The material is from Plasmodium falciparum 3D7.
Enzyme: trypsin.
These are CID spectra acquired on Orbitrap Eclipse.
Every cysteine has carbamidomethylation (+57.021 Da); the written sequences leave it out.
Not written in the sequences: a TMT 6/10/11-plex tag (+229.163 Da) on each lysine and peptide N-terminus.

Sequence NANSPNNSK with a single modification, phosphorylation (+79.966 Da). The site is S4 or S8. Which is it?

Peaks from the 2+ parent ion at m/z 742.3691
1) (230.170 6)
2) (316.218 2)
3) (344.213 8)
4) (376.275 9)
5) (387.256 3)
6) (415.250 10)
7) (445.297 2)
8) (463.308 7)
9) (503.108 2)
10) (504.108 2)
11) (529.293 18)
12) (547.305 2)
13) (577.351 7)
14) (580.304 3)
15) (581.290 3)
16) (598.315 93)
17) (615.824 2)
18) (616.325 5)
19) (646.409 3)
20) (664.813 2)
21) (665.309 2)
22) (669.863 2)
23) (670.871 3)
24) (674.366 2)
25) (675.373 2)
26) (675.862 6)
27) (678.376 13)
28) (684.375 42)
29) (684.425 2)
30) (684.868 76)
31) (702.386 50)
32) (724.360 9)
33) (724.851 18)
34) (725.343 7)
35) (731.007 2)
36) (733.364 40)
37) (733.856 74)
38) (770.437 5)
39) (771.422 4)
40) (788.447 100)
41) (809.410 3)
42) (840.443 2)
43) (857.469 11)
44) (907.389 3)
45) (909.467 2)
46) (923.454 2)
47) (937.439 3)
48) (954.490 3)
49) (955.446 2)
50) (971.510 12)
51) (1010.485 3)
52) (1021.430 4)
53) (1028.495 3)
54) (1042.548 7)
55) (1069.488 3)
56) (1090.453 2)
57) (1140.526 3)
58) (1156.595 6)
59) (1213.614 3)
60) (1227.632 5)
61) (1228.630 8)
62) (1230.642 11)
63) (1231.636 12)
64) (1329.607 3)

The evidence from y2 at 463.308, y3 at 577.351 and y5 at 788.447 fits S4 and not S8. site: S4 | peptide: NANS[+79.9663]PNNSK.

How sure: 0.99
Ions assigned:
230.170 cleaved tag
316.218 a1
344.213 b1
376.275 y1
387.256 a2
415.250 b2
445.297 y2-H2O
463.308 y2
529.293 b3
577.351 y3
598.315 b4-H3PO4
674.366 y4-NH3
733.364 precursor-H2O 2+
733.856 precursor-NH3 2+
770.437 y5-H2O
771.422 y5-NH3
788.447 y5
809.410 b6-H3PO4
857.469 y6-H3PO4
907.389 b6
923.454 b7-H3PO4
937.439 y6-H2O
955.446 y6
971.510 y7-H3PO4
1010.485 b8-H3PO4
1021.430 b7
1042.548 y8-H3PO4
1069.488 y7
1090.453 b8-H2O
1140.526 y8